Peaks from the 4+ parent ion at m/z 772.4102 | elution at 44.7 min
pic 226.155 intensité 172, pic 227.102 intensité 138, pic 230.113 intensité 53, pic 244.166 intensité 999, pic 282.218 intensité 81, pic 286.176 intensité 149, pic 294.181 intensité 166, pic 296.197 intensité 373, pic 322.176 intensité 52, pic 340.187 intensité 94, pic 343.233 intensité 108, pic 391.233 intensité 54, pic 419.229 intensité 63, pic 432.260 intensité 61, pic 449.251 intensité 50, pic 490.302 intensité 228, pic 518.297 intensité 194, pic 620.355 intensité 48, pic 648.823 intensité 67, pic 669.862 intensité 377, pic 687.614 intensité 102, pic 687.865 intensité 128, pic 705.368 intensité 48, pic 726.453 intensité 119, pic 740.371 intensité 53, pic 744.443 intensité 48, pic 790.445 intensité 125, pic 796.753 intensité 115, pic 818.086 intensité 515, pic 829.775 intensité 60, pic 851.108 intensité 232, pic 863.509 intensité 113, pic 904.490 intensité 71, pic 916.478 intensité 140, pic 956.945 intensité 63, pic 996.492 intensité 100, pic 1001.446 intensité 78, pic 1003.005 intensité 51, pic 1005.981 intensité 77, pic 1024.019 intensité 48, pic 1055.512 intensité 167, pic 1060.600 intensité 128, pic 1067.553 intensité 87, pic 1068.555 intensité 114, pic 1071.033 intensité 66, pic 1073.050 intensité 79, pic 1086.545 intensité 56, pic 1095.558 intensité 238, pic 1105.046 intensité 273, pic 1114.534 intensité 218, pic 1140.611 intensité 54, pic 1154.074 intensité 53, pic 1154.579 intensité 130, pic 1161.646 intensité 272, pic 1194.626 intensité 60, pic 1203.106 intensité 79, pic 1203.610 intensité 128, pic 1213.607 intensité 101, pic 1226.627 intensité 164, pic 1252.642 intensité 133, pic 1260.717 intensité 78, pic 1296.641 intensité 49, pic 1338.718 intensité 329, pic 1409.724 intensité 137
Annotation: 226.155 = y2-H2O; 227.102 = b2; 244.166 = y2; 296.197 = PVV internal; 322.176 = b3-H2O; 340.187 = b3; 343.233 = y3; 419.229 = b4-H2O; 432.260 = y8++; 449.251 = PTIH internal; 518.297 = b5-H2O; 669.862 = y12++; 687.614 = y25++++; 687.865 = y25++++ isotope; 726.453 = y7; 740.371 = PTIHYQ internal; 818.086 = y22+++; 851.108 = y23+++; 863.509 = y8; 916.478 = y25+++; 1071.033 = y19++; 1140.611 = y10; 1194.626 = y22-CH4SO++; 1226.627 = y22++; 1338.718 = y12
Putative peptide: EPIPVVPTIHYQM[+15.9949]GGIPTNYHGQVVVPK (0.90)
Elemental formula: C142H220N36O39S | Mass error: +1.9 ppm | Share of listed intensity explained: 53% | Cleavages seen: 11 of 27 | Protein match: Succinate dehydrogenase flavoprotein subunit (sdhA, Q0K8F9) | Protein positions: 349-376 | Protein's organism: Cupriavidus necator | Measured neutral mass: 3085.612 Da | Stretches of unproven order: E1-P2, P4-V5, P7-I9, H10-I16, P17-T18, N19-Y20, G22-V25, P27-K28

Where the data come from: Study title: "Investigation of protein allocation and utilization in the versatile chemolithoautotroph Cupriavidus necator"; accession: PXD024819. The sample was obtained from Cupriavidus necator H16. Conditions of this sample: strain: H16 (DSM 428); genome: GCA_000009285.2; material: whole cells; setting: chemostat steady state; medium: minimal medium, ammonium limitation (fructose carbon source); dilution rate: 0.20 per hour. The enzyme used for digestion was trypsin. Mass spectrometer: Q Exactive HF. Fragmentation method: HCD.